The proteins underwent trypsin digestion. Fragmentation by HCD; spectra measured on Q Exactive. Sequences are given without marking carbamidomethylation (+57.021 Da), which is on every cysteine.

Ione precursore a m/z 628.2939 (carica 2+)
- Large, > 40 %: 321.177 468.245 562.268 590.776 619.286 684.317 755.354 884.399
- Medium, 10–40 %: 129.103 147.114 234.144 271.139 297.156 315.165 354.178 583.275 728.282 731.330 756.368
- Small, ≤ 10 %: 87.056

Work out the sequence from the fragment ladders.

With a charge of 2+, the precursor at m/z 628.2939 amounts to 1254.573 Da as a neutral molecule.

We read the y series from the C-terminus, starting from water plus a proton (19.018):
y1 147.114: +128.096 = K
y2 234.144: +87.030 = S
y3 321.177: +87.033 = S
y4 468.245: +147.068 = F
y5 583.275: +115.030 = D
y6 684.317: +101.042 = T
y7 755.354: +71.037 = A
y8 884.399: +129.045 = E
Delta mass, final y ion to intact peptide (MH+): 371.18 = a gap that this step does not resolve

That gives [371.18]EATDFSSK; these steps do not settle the rest.

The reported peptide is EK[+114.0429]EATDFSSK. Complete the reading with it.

371.18 Da is EK[+114.0429], whose residues add up to 371.180.
Total: 1254.573 Da calculated, 1254.573 Da from the precursor.

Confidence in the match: near certain
Peak assignments: 147.114 -> y1; 234.144 -> y2; 321.177 -> y3; 468.245 -> y4; 583.275 -> y5; 684.317 -> y6; 755.354 -> y7; 884.399 -> y8; 129.103 -> y1-H2O; 354.178 -> b2-H2O; 619.286 -> precursor-H2O^2+